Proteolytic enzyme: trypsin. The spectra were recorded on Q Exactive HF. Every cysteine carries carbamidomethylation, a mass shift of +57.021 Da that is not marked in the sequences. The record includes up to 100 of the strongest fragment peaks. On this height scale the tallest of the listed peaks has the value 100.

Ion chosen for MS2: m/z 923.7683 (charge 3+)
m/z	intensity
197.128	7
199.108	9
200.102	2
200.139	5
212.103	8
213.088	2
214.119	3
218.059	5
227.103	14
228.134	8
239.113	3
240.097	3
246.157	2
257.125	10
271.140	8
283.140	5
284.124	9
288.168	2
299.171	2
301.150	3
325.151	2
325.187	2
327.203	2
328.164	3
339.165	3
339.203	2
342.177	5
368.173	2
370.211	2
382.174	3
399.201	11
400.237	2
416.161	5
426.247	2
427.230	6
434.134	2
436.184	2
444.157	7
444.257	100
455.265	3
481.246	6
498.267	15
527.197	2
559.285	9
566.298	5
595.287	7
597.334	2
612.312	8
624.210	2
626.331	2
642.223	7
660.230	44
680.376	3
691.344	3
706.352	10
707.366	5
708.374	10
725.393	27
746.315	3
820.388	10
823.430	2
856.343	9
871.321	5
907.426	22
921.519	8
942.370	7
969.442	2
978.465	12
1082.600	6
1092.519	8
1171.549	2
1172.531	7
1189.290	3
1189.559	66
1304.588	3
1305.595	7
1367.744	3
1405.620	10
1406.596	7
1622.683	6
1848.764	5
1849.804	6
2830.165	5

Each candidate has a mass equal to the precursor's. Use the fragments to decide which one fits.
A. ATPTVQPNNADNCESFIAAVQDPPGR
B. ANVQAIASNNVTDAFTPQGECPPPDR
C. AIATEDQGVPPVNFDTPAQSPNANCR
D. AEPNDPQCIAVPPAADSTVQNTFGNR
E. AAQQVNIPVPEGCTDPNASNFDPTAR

Choice E, AAQQVNIPVPEGCTDPNASNFDPTAR.

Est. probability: 99%
Ion assignments: 246.16 [y2], 444.26 [y4], 559.29 [y5], 706.35 [y6], 820.39 [y7], 907.43 [y8], 978.47 [y9], 1092.52 [y10], 1189.56 [y11], 595.29 [y11(2+)], 1304.59 [y12], 1405.62 [y13], 1622.68 [y15], 1848.76 [y17], 271.14 [b3], 399.20 [b4], 498.27 [b5], 612.31 [b6], 725.39 [b7], 921.52 [b9], 426.25 [y4-H2O], 427.23 [y4-NH3], 214.12 [y4-NH3(2+)], 1171.55 [y11-H2O], 1172.53 [y11-NH3], 1305.60 [y24-NH3(2+)], 382.17 [b4-NH3], 481.25 [b5-NH3], 708.37 [b7-NH3], 197.13 [int. PV], 199.11 [int. PT], 200.10 [int. AQ], 200.14 [int. QV-CO], 212.10 [int. PN], 213.09 [int. DP], 218.06 [int. GC], 227.10 [int. PE], 228.13 [int. QV], 257.13 [int. QQ], 283.14 [int. PNA], 284.12 [int. PEG], 325.19 [int. NIP], 327.20 [int. VNI], 328.16 [int. AQQ], 342.18 [int. QVN], 434.13 [int. GCTD], 444.16 [int. PEGC], 455.27 [int. QVNI], 660.23 [int. PEGCTD]